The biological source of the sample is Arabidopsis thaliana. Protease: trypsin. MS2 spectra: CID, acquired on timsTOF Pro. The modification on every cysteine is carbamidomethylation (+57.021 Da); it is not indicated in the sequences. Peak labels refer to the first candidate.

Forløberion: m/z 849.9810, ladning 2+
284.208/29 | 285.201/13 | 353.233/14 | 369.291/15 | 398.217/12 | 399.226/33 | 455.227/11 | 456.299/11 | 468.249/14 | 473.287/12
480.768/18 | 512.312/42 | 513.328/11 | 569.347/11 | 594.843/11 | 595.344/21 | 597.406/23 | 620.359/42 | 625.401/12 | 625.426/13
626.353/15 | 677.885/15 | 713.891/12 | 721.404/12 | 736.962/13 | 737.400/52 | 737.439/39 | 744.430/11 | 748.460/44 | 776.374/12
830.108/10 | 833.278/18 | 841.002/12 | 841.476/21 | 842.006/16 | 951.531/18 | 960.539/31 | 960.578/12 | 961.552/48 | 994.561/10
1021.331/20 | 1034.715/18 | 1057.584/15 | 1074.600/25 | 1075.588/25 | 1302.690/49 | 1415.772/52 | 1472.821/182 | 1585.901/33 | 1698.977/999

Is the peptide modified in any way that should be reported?
No modifications to list.

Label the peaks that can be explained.
y_4 (473.287); y_5 (620.359); y_6 (748.460); y_8 (960.539); y_8++ (480.768); y_9 (1074.600); y_11 (1302.690); y_12 (1415.772); y_13 (1472.821); y_14 (1585.901); b_5 (512.312); b_6 (625.401); b_9 (951.531); b_12++ (677.885); a_6 (597.406); precursor-H2O++ (841.002); precursor-NH3++ (841.476); precursor (1698.977)

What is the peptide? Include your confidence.
1. IIGIDINPDKFQLGR: 0.99

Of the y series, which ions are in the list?
y4, y5, y6, y8, y9, y11, y12, y13 and y14.